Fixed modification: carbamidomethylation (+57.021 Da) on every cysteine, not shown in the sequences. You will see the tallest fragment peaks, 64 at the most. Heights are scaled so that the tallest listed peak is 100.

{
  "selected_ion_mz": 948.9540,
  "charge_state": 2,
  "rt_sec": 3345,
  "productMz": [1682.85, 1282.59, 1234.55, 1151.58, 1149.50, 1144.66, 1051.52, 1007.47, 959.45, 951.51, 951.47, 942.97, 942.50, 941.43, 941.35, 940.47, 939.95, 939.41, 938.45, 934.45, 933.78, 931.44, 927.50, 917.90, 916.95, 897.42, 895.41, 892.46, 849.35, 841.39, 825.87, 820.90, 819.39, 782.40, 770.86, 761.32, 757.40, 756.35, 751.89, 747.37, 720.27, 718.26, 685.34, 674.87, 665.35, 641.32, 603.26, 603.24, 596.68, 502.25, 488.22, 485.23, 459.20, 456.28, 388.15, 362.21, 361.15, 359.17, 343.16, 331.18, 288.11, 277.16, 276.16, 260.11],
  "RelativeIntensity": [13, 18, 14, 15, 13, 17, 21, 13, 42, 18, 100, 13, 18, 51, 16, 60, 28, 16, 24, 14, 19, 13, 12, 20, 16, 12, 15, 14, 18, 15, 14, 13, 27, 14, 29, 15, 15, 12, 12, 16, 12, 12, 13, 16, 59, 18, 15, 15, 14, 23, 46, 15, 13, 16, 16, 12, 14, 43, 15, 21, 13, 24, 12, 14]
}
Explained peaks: 276.16 y2+ +EK; 665.35 y5+ +FLE; 938.45 y8+ +GTD; 1051.52 y9+ +I; 819.39 y14++; 260.11 b2+ +CV; 359.17 b3+ +V; 488.22 b4+ +E; 603.24 b5+ +D; 718.26 b6+ +D; 959.45 b8+ +KI; 941.43 b8-H2O+; 331.18 a3+; 939.95 precursor-H2O++
Ranked matches:
* CVVEDDKIGTDFLEEK, probability 99%
Chemical formula: C81H129N19O31S | Explained intensity: 31% | Bonds covered: 9 of 15 | Measured neutral mass: 1895.893 Da | Termini: one end was not made by the enzyme | Order taken from the database: C1-V2, G9-D11, F12-E14, E15-K16

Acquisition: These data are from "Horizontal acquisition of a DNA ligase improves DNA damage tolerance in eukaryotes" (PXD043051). Sample species: Adineta vaga. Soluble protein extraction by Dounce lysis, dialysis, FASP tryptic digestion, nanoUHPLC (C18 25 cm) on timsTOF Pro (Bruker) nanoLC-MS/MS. Experimental condition: material: whole animal soluble protein extract. Peptides were produced with trypsin as the protease. Instrument: timsTOF Pro.